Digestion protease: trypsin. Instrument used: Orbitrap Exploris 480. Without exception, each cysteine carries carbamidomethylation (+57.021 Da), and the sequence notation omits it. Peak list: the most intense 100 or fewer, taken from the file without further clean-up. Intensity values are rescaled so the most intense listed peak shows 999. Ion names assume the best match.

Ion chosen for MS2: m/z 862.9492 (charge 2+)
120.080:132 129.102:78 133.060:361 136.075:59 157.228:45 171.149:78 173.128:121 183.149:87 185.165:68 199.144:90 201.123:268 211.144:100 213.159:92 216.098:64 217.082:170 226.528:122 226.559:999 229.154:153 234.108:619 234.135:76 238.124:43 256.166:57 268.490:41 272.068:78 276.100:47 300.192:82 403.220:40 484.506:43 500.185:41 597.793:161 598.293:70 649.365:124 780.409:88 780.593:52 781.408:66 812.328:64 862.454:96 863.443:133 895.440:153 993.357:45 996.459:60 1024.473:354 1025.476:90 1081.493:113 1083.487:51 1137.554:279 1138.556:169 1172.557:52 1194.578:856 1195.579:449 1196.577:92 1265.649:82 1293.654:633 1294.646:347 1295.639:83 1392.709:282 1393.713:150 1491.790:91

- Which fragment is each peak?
  y1 +N 133.060, y2 +T 234.108, b2 +VL 213.159, b6 649.365, b7 +M 780.409, b8 +D 895.440, b9 +E 1024.473, b10 +I 1137.554, b11 +G 1194.578, b11^2 597.793, b12 +V 1293.654, b13 +V 1392.709, b14 +V 1491.790, y2-18 216.098, y2-17 217.082, a2 185.165, a12 1265.649, internal VV-28 171.149, internal VT-28 173.128, internal VV 199.144, internal VT 201.123, internal GVV 256.166, internal VVT 300.192, b11^2+i 598.293, b7+i 781.408, b9+i 1025.476, b10+i 1138.556, b11+i 1195.579, b11+2i 1196.577, b12+i 1294.646, b12+2i 1295.639, b13+i 1393.713

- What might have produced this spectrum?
  VLLDAHMDEIGVVVTN [high]

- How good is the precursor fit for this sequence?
  Against the calculated m/z of 862.9480, the error is +1.4 ppm.

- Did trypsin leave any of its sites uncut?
  No.